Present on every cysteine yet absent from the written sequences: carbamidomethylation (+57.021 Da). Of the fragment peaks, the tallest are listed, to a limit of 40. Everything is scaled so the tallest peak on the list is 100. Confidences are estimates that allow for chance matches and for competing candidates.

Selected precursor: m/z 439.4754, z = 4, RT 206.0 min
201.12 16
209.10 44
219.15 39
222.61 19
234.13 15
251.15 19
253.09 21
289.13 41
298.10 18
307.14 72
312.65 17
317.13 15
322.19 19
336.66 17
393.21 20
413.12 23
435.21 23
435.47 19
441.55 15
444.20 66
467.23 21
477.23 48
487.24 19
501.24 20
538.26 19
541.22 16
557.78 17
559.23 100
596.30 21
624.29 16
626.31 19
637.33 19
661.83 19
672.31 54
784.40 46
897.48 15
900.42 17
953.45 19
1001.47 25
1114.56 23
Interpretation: WFVAHLTDLLDHCK
Chance of being right: 0.99
Mods: only the fixed ones
Formula: C81H119N21O21S
Calculated monoisotopic mass: 1753.8610 Da
Precursor error: +6.5 ppm
Cleavages seen: 10 of 13
From protein: Nuclear pore complex protein Nup85 (NUP85, Q9BW27)
Species: Homo sapiens
Annotation: 307.14 (y2), 444.20 (y3), 222.61 (y3(2+)), 559.23 (y4), 672.31 (y5), 336.66 (y5(2+)), 393.21 (y6(2+)), 900.42 (y7), 1001.47 (y8), 501.24 (y8(2+)), 1114.56 (y9), 557.78 (y9(2+)), 626.31 (y10(2+)), 661.83 (y11(2+)), 441.55 (y11(3+)), 289.13 (y2-18), 541.22 (y4-18), 435.21 (prec-17(4+)), 209.10 (int AH), 251.15 (int HL), 253.09 (int DH), 298.10 (int HC), 322.19 (int AHL), 413.12 (int DHC), 467.23 (int HLTD)

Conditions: Species of origin: Homo sapiens. The sample: material: cell lysate tryptic digest; method: 1D RP UHPLC-MS/MS, 360 min gradient. MS2 fragmentation method: HCD.